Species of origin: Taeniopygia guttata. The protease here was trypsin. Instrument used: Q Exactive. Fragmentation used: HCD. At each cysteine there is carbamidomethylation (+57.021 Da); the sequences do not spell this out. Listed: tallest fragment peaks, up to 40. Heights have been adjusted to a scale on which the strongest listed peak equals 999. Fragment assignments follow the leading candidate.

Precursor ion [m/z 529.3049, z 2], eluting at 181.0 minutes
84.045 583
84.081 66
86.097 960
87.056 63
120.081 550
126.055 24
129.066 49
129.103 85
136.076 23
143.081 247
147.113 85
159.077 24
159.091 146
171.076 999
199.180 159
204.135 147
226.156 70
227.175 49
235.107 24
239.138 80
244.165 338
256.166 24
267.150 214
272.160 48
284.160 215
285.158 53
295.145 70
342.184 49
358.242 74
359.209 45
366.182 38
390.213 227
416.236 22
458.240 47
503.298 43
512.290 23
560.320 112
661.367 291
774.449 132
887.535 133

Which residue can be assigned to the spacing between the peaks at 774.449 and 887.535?
Difference 113.086, in line with leucine or isoleucine (L/I) (residue mass 113.084).

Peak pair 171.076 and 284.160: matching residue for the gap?
The spacing of 113.084 matches leucine or isoleucine (L/I), whose residue mass is 113.084.

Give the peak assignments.
y1 (147.113), y2 (204.135), y3 (390.213), y4 (503.298), y5 (560.320), y6 (661.367), y7 (774.449), y8 (887.535), b1 (171.076), b2 (284.160), y1-18 (129.103), a1 (143.081), a2 (256.166), TG internal (159.077), LI-28 internal (199.180), LI internal (227.175), ITG internal (272.160), TGLW internal (458.240), Imm-Q-17 (84.045), Imm-K-17 (84.081), Imm-L/I (86.097), Imm-W (159.091)

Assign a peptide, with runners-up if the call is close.
  [Acetyl]-QLITGLWGK	90%

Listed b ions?
b1 and b2.